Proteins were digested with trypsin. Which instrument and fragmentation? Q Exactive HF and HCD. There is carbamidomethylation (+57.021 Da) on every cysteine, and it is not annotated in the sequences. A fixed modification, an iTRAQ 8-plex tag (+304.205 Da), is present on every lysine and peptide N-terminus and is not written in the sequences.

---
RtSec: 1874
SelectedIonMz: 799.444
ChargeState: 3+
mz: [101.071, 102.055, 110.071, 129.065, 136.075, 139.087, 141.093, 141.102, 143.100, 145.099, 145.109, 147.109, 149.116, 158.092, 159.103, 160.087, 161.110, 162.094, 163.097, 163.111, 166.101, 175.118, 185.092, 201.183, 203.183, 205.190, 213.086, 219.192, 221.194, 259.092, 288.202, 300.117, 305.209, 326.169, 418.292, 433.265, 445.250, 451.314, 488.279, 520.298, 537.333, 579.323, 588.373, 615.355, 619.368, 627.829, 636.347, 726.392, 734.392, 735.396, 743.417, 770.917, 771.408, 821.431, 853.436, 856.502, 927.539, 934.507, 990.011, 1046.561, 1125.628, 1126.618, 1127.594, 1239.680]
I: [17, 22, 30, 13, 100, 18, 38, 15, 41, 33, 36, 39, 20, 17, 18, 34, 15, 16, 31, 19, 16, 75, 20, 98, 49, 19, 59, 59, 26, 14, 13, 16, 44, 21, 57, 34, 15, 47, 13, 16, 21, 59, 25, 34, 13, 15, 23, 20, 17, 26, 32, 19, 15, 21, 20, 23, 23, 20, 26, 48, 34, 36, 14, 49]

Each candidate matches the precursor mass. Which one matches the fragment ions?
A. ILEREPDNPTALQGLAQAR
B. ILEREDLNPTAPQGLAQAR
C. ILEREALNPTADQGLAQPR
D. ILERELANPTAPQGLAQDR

It is A, ILEREPDNPTALQGLAQAR. b and y ions matched to peaks: 15 for A, 7 for B, 4 for C and 4 for D.

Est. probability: 0.99
Peak identities: 101.071 -> imm. Q; 102.055 -> imm. E; 158.092 -> y1-17; 175.118 -> y1; 418.292 -> b1; 445.250 -> y4; 579.323 -> b7^2; 615.355 -> y6; 627.829 -> b8-17^2; 636.347 -> b8^2; 726.392 -> y14^2; 735.396 -> b10^2; 743.417 -> y7; 770.917 -> b11^2; 856.502 -> y8; 927.539 -> y9; 990.011 -> y18^2; 1125.628 -> y11; 1239.680 -> y12